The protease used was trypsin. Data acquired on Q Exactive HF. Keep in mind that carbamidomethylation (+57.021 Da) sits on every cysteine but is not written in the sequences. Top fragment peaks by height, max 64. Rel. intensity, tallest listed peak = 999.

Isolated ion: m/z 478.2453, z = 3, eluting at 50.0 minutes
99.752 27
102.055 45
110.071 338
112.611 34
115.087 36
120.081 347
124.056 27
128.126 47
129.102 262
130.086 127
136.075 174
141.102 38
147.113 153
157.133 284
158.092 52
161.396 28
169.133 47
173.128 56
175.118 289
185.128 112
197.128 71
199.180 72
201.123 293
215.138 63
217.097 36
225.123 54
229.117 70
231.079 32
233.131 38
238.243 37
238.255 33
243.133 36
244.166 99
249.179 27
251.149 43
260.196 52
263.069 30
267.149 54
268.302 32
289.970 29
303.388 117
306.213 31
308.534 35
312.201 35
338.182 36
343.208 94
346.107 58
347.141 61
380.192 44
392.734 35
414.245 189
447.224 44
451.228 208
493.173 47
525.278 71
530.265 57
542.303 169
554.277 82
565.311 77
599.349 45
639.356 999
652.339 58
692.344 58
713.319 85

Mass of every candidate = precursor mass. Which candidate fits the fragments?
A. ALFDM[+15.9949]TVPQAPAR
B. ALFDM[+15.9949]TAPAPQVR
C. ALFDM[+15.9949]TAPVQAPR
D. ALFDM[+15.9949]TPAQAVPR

A, sequence ALFDM[+15.9949]TVPQAPAR. Number of matched b and y ions: 7 for A, 3 for B, 4 for C and 3 for D.

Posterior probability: 0.99
Fragment assignments: 175.118 = y1 | 343.208 = y3 | 414.245 = y4 | 542.303 = y5 | 639.356 = y6 | 185.128 = b2 | 447.224 = b4 | 158.092 = y1-NH3 | 525.278 = y5-NH3 | 157.133 = a2 | 169.133 = int(VP-CO) | 173.128 = int(TV-CO) | 197.128 = int(VP) | 201.123 = int(TV) | 263.069 = int(DM[+15.9949]) | 120.081 = imm F